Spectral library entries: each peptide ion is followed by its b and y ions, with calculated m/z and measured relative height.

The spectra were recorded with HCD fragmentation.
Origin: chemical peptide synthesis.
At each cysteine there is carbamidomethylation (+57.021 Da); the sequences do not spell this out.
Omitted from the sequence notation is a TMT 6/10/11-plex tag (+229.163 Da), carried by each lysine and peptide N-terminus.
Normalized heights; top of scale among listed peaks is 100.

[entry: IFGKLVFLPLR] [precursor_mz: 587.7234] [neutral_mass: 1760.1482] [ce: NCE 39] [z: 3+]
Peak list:
(175.119,88) y1
(288.203,3) y2
(343.254,32) b1
(385.256,19) y3
(452.805,18) b4^2+
(490.323,9) b2
(498.340,7) y4
(509.347,38) b5^2+
(558.881,78) b6^2+
(632.415,100) b7^2+
(636.424,17) y9^2+
(645.408,17) y5
(688.957,90) b8^2+
(709.958,60) y10^2+
(737.484,6) b9^2+
(744.477,9) y6
(794.026,24) b10^2+
(857.561,10) y7
(1263.823,6) b7
END

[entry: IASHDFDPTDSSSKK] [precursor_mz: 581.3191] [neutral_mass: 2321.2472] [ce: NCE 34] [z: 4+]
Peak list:
(319.695,9) b4^2+
(376.276,2) y1
(377.208,52) b5^2+
(410.786,2) y3^2+
(414.291,2) b2
(436.591,15) y8^3+
(450.742,7) b6^2+
(454.302,3) y4^2+
(497.818,18) y5^2+
(501.323,10) b3
(508.256,64) b7^2+
(555.332,14) y6^2+
(556.782,1) b8^2+
(605.856,15) y7^2+
(638.382,3) b4
(654.382,100) y8^2+
(664.820,1) b10^2+
(711.896,19) y9^2+
(753.409,3) b5
(785.430,10) y10^2+
(842.943,6) y11^2+
(1015.505,6) b7
END

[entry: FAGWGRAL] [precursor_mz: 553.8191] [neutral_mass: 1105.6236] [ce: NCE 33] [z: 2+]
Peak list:
(132.102,18) y1
(203.139,31) y2
(359.240,3) y3
(377.239,37) b1
(416.262,6) y4
(448.276,23) b2
(452.753,100) b6^2+
(488.272,19) b7^2+
(505.297,27) b3
(602.341,4) y5
(659.362,18) y6
(691.377,27) b4
(730.399,31) y7
(748.398,13) b5
END

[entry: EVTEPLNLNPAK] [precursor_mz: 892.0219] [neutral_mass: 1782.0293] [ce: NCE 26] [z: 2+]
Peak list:
(359.213,28) b1
(376.276,28) y1
(447.313,2) y2
(458.281,35) b2
(544.366,86) y3
(548.340,4) y8^2+
(559.329,20) b3
(612.861,1) y9^2+
(658.409,32) y4
(688.371,100) b4
(712.919,1) y11^2+
(771.493,13) y5
(785.424,4) b5
(885.536,13) y6
(898.508,12) b6
(998.620,2) y7
(1012.551,15) b7
(1095.672,72) y8
(1125.635,18) b8
(1224.715,8) y9
(1239.678,34) b9
(1325.763,17) y10
(1407.768,7) b11
(1424.831,9) y11
END

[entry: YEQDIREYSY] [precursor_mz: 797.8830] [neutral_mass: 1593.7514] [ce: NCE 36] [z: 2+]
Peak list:
(182.081,5) y1
(269.113,8) y2
(393.234,12) b1
(432.177,2) y3
(517.777,9) b6^2+
(522.276,16) b2
(582.298,4) b7^2+
(650.335,13) b3
(663.830,3) b8^2+
(707.346,4) b9^2+
(717.320,5) y5
(765.362,100) b4
(830.404,94) y6
(878.446,12) b5
(945.431,3) y7
(1073.490,7) y8
(1202.532,10) y9
END